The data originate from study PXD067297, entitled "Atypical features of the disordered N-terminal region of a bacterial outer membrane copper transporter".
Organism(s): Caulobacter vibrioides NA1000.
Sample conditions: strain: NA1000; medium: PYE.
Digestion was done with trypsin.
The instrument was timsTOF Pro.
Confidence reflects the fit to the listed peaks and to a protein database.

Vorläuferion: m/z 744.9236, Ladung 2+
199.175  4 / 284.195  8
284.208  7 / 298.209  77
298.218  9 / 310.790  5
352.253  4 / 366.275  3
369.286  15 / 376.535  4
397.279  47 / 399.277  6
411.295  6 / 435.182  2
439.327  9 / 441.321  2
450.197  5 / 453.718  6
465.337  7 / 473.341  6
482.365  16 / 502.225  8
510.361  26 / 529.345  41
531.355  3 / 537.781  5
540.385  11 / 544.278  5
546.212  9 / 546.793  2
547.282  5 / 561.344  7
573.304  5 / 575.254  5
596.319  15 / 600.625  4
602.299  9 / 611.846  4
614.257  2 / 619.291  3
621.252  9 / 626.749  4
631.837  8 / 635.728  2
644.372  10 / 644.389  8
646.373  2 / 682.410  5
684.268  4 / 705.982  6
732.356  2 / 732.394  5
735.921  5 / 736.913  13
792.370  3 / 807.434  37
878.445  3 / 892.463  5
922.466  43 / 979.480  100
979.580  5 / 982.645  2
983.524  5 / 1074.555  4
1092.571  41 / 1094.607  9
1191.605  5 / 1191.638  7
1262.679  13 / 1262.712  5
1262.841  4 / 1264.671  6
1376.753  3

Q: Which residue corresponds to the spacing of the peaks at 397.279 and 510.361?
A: Delta = 113.082; match: leucine or isoleucine (L/I) (residue mass 113.084).

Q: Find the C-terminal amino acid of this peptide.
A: The residue is arginine (R).

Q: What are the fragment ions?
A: 529.345 -> y5, 644.372 -> y6 +D, 807.434 -> y7 +Y, 922.466 -> y8 +D, 979.480 -> y9 +G, 1092.571 -> y10 +I, 546.793 -> y10^2, 1191.638 -> y11 +V, 596.319 -> y11^2, 1262.679 -> y12 +A, 631.837 -> y12^2, 298.209 -> b3 +LIA, 397.279 -> b4 +V, 510.361 -> b5 +I, 682.410 -> b7 +GD, 1074.555 -> y10-H2O, 537.781 -> y10-H2O^2, 369.286 -> a4, 482.365 -> a5, 735.921 -> p-H2O^2, 284.195 -> int(IAV)

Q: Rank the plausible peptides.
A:
1. LIAVIGDYDGIAIR, 0.99